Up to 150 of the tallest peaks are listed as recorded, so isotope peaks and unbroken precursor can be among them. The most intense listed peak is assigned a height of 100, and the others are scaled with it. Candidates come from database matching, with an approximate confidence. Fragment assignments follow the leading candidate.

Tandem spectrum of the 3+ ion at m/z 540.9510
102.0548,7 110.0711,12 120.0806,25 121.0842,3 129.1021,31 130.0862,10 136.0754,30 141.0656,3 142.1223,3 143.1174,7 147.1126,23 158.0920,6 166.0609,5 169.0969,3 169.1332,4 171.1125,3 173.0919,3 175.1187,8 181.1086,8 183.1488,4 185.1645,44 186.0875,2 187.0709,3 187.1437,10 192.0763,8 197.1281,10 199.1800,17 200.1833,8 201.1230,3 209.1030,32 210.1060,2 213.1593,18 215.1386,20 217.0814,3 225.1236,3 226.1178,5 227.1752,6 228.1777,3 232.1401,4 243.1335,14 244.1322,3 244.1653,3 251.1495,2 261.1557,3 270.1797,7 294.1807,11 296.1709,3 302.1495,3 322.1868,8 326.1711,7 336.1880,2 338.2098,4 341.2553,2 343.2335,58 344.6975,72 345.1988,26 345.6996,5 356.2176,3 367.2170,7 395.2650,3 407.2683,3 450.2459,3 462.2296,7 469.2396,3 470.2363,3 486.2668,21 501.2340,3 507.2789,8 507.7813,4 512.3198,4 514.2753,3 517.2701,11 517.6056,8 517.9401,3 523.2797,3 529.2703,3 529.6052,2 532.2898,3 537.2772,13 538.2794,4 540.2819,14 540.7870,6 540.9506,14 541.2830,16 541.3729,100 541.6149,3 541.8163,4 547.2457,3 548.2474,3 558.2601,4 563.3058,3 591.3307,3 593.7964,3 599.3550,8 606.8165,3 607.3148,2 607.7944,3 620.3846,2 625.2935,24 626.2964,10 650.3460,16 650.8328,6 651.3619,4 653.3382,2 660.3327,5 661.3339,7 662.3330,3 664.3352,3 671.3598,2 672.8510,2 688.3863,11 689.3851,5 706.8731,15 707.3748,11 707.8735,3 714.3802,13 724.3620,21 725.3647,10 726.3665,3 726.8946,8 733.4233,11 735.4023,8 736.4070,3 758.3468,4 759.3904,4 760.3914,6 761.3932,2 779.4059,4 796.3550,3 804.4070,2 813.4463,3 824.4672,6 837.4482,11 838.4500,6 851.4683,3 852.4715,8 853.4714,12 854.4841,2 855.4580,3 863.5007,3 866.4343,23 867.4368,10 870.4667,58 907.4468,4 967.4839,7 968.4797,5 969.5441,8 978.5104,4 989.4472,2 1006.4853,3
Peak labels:
- 147.1126: y1+
- 294.1807: y2+
- 407.2683: y3+
- 735.4023: y6+
- 863.5007: y7+
- 563.3058: y9++
- 606.8165: y10++
- 706.8731: y12++
- 517.2701: y13+++
- 209.1030: b2+
- 322.1868: b3+
- 758.3468: b7+
- 501.2340: b9++
- 558.2601: b10++
- 607.7944: b11++
- 664.3352: b12++
- 129.1021: y1-H2O+
- 130.0862: y1-NH3+
- 181.1086: a2+
- 540.9506: prec+++
- 110.0711: immonium H
- 120.0806: immonium F
- 121.0842: immonium F iso1
- 210.1060: b2+ iso1
- 517.6056: y13+++ iso1
- 517.9401: y13+++ iso2
- 541.2830: prec+++ iso1
- 541.6149: prec+++ iso2
- 607.3148: y10++ iso1
- 707.3748: y12++ iso1
- 707.8735: y12++ iso2
- 736.4070: y6+ iso1
Proposed peptide: AHLSSFDKDNVLFK, probability 99%
Modified residues: none
Elemental formula: C74H113N19O22
Intensity explained: 21%
Bonds covered: 12 of 13
From protein: GMP synthase [glutamine-hydrolyzing] (guaA, A0A414LBZ7)
Residues: 104-117
Organism: Bacteroides intestinalis
Measured neutral mass: 1619.831 Da
Likely co-fragmented peptide: ELIVYTEGR/2 at m/z 540.29, with y1+ 175.1187, y2+ 232.1401, b2+ 243.1335, b3+ 356.2176, y4+ 462.2296, y5+ 625.2935, y6+ 724.3620, y7+ 837.4482

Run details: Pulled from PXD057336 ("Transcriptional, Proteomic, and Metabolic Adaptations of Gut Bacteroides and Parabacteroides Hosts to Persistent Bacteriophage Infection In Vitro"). Proteolysis: trypsin. The measurements used Orbitrap Exploris 480 as the mass spectrometer and HCD for fragmentation.